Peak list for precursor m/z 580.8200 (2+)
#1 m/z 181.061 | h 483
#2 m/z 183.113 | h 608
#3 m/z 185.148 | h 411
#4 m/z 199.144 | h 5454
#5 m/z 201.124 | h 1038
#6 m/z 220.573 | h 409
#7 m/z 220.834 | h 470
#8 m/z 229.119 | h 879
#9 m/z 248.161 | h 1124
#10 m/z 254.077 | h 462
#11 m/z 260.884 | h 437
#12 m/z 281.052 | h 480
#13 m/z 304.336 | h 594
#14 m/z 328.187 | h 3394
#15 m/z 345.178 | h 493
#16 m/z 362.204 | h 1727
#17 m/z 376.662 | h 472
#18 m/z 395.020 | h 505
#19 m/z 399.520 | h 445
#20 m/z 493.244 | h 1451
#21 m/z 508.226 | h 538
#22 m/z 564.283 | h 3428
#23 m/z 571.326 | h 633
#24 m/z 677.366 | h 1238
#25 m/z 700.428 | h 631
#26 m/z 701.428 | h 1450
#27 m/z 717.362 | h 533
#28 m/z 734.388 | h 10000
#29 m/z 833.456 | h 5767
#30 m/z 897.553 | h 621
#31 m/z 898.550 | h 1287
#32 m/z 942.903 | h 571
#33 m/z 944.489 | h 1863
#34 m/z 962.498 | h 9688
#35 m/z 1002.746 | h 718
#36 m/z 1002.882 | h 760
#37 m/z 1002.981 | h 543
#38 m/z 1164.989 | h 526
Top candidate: VVEVGLAMNTK (prob. 0.99)
Elemental formula: C50H89N13O16S; Bond coverage: 8 of 10; From protein: Nucleoporin NUP159 (NUP159, P40477); Taxon: Saccharomyces cerevisiae; Neutral mass: 1159.625 Da; Order taken from the database: T10-K11
Fragment ions: 734.39 = y7; 962.50 = y9; 833.46 = y8; 199.14 = b2; 564.28 = y5; 328.19 = b3; 944.49 = y9-H2O; 362.20 = y3; 493.24 = y4; 677.37 = y6; 248.16 = y2; 201.12 = VE-CO internal; 229.12 = VE internal; 717.36 = y7-NH3; 345.18 = y3-NH3

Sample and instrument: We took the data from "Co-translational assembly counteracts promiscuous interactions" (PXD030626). The sample was sourced from Saccharomyces cerevisiae. The sample: material: affinity pull-down eluate. Proteins were cut into peptides with trypsin. Recorded on Orbitrap Fusion Lumos. Charge deconvolution was applied to those fragments whose charge was readable.